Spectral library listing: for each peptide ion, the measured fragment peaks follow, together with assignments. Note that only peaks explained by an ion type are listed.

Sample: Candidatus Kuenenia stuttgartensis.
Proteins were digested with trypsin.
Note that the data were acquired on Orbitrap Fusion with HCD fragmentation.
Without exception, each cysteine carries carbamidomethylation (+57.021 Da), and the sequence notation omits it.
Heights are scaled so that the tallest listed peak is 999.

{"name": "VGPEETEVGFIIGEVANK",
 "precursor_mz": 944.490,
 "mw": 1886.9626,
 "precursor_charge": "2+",
 "m_z": [129.103,199.109,227.104,261.157,284.126,332.194,356.147,383.194,413.169,431.264,459.210,586.239,595.276,617.329,724.319,730.413,742.330,841.397,843.498,866.447,990.567,1047.589,1146.658,1275.700,1376.748,1505.797],
 "intensity": [146,121,277,245,225,297,402,114,224,303,137,143,114,669,204,415,225,142,238,147,216,999,427,297,323,185],
 "label": ["a2","internal PE-CO","internal PE","y2","internal GPE","y3","internal PEE","b4","internal GPEE","y4","internal ETEV","internal PEETE","b6-H2O","y6","b7-H2O","y7","b7","b8","y8","y16 2+","y9","y10","y11","y12","y13","y14"]}
Confidence: 0.99

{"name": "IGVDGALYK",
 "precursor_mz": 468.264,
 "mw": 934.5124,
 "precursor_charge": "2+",
 "m_z": [129.103,130.087,136.077,143.119,147.114,157.098,171.114,242.151,244.094,272.126,292.167,310.178,343.163,357.179,385.210,423.262,485.274,494.302,495.259,513.270,551.322,648.339,666.350,765.419,804.429,822.440],
 "intensity": [207,104,75,85,160,24,224,66,179,35,41,323,33,112,25,165,75,46,26,92,301,49,417,227,24,999],
 "label": ["y1-H2O","y1-NH3","immonium Y","a2","y1","internal GV","b2","internal GAL","internal DGA","internal GVD","y2-H2O","y2","internal VDGA","internal DGAL","b4","y3","a6","y4","b6-H2O","b6","y5","y6-H2O","y6","y7","y8-H2O","y8"]}
Confidence: 0.99

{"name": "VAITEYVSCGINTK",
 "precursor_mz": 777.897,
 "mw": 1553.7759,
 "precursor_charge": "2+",
 "m_z": [129.103,136.076,143.119,171.114,362.205,532.312,692.343,878.445,1041.508,1271.598],
 "intensity": [441,663,484,999,747,507,341,662,705,412],
 "label": ["y1-H2O","immonium Y","a2","b2","y3","y5","y6","y8","y9","y11"]}
Confidence: 0.99

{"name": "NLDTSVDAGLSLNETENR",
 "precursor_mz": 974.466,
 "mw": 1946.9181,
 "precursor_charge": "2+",
 "m_z": [175.120,200.140,217.083,228.135,289.164,343.163,444.211,513.233,519.255,612.302,762.341,875.425,962.458,1075.543,1132.564,1203.602,1318.630,1417.697,1504.729,1605.777,1720.805],
 "intensity": [85,395,104,397,181,163,147,142,226,135,312,236,787,195,778,532,999,273,285,117,81],
 "label": ["y1","a2","internal DT","b2","y2","b3","b4","b5-H2O","y4","b6-H2O","y6","y7","y8","y9","y10","y11","y12","y13","y14","y15","y16"]}
Confidence: 0.99

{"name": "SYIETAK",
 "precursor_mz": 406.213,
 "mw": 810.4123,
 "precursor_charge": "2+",
 "m_z": [129.103,130.087,136.076,147.114,218.151,223.109,251.104,319.199,430.231,448.242,561.327],
 "intensity": [195,76,255,183,150,999,75,198,91,150,305],
 "label": ["y1-H2O","y1-NH3","immonium Y","y1","y2","a2","b2","y3","y4-H2O","y4","y5"]}
Confidence: 0.95